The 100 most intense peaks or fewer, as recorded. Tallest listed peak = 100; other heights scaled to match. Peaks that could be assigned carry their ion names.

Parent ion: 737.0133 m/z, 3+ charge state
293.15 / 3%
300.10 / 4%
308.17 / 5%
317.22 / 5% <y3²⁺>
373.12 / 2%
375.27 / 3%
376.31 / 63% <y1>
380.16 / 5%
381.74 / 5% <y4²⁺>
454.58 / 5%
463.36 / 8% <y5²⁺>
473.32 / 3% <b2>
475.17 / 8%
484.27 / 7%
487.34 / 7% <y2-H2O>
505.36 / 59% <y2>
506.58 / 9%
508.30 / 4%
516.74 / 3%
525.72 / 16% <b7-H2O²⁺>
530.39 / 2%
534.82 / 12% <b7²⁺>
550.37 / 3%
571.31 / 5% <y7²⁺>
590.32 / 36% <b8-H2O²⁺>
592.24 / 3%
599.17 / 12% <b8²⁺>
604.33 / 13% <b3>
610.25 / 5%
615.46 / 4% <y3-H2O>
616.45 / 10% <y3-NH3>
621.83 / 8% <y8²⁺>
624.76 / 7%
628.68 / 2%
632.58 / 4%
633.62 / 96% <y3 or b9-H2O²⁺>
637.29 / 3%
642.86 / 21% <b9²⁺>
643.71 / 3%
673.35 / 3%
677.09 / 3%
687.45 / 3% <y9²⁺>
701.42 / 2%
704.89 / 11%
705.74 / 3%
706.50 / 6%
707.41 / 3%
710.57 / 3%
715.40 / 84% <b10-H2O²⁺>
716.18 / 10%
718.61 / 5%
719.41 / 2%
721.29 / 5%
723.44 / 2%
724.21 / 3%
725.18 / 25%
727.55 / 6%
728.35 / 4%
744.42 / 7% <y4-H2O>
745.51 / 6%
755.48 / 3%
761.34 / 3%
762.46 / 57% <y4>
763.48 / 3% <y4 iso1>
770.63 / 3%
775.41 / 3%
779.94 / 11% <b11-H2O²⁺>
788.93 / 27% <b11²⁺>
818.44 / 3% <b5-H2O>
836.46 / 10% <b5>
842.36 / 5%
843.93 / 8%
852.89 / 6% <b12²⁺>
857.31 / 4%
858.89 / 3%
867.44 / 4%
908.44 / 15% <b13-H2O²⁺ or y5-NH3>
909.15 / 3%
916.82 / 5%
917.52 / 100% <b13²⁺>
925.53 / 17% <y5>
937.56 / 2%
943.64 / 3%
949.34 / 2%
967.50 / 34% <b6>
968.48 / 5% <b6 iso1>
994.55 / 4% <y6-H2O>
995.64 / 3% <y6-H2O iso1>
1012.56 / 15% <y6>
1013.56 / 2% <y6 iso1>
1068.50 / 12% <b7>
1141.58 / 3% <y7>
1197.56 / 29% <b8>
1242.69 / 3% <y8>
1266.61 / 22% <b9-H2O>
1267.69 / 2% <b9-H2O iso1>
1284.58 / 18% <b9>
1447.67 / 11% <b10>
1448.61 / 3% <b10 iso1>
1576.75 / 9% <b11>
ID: [TMT6plex]-NEMMTMTESYEQEK[TMT6plex] (high)
Calculated mass: 2208.0154 Da
Precursor error: +1.2 ppm
Intensity explained: 79%
Backbone bonds with an ion: 11 of 13
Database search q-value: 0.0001
Precursor neutral mass: 2208.018 Da

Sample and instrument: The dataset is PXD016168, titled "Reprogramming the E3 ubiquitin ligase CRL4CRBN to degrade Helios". The sample was prepared from Homo sapiens. Recorded for this sample: run type: fraction series; strain: Jurkat; material: cells; health: T-cell acute lymphoblastic leukemia cell line; time: 4 hours; tmt channels: vehicle (DMSO) x3, ALV1 1 µM, ALV2 1 µM; fraction: 10. The peptides come from proteins digested with trypsin. MS/MS on Orbitrap Fusion Lumos, fragmentation by CID. MS2 resolution: low (0.5 m/z tolerance).